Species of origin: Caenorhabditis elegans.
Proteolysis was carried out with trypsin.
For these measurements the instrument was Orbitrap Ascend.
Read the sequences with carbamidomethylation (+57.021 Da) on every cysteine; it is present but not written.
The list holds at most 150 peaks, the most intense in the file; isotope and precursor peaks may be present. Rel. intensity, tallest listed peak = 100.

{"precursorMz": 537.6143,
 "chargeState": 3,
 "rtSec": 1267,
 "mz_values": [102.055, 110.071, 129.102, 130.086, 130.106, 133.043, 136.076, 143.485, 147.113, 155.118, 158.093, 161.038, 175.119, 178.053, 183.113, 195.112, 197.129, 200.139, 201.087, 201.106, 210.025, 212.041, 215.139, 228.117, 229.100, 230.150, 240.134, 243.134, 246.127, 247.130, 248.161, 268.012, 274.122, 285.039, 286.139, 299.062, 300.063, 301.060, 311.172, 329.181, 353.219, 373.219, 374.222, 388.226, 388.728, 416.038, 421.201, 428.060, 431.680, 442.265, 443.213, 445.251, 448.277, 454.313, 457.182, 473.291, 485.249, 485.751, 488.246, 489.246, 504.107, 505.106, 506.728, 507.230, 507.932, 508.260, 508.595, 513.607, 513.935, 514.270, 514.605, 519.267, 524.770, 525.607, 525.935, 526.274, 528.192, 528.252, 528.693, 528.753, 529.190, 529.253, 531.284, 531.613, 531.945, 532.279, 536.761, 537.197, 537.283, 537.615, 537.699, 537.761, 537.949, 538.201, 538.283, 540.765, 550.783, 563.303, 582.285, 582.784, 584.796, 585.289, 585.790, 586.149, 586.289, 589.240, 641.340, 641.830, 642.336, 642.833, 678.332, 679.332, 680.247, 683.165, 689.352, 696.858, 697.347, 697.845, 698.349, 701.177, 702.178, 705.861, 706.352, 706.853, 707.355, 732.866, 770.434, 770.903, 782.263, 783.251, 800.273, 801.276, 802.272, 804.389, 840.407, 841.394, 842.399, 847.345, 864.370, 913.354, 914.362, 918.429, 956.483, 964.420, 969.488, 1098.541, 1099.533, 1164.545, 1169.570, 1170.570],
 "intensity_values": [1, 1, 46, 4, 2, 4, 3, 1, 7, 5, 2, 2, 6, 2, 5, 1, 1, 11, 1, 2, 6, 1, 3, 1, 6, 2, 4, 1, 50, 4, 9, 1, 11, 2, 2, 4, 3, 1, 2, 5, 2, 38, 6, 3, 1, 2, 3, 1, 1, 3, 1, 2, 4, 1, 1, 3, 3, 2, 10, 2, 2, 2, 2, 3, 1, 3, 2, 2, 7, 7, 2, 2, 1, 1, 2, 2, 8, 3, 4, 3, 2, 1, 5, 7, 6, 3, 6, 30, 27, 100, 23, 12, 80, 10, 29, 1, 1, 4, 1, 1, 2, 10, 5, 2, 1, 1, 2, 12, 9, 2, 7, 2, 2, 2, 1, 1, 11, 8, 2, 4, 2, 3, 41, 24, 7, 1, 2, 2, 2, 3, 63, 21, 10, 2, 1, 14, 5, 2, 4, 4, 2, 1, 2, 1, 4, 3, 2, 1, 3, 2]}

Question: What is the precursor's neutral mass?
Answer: In daltons, 1609.821, from (m/z − 1.00728) × 3.

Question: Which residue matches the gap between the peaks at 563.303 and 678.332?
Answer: The residue matching the gap of 115.029 is asparagine (N) with deamidation, residue mass 115.027.

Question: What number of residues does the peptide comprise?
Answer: 14 residues long.

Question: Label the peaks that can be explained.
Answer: imm E at 102.055, y1-H2O+ at 129.102, y1-NH3+ at 130.086, y1-H2O+ iso1 at 130.106, imm Y at 136.076, y1+ at 147.113, b2-NH3+ at 183.113, b2+ at 200.139, y2-H2O+ at 230.150, y2+ at 248.161, b3-H2O+ at 311.172, b3+ at 329.181, y7++ at 421.201, b4+ at 442.265, internal-EIAE at 443.213, y4+ at 448.277, y8++ at 485.249, y8++ iso1 at 485.751, y13+++ at 513.935, y13+++ iso1 at 514.270, y13+++ iso2 at 514.605, b9++ at 524.770, precursor-H2O+++ at 531.613, precursor-H2O+++ iso1 at 531.945, precursor-H2O+++ iso2 at 532.279, precursor+++ at 537.615, precursor+++ iso1 at 537.949, precursor+++ iso2 at 538.283, y9-H2O++ at 540.765, y5+ at 563.303, b10++ at 582.285, b10++ iso1 at 582.784, y10++ at 585.289, y10++ iso1 at 585.790, y10++ iso2 at 586.289, y11++ at 641.830, y11++ iso1 at 642.336, y11++ iso2 at 642.833, y6+ at 678.332, y6+ iso1 at 679.332, y12-H2O++ at 697.347, y12-H2O++ iso1 at 697.845, y12-H2O++ iso2 at 698.349, y12++ at 706.352, y12++ iso1 at 706.853, y12++ iso2 at 707.355, b13++ at 732.866, y7+ at 841.394, y7+ iso1 at 842.399, y8+ at 969.488, y9+ at 1098.541, y10+ at 1169.570, y10+ iso1 at 1170.570

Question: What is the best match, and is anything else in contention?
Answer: AKEIAEKYN[Deamidated]DTVTK
Match probability: 0.99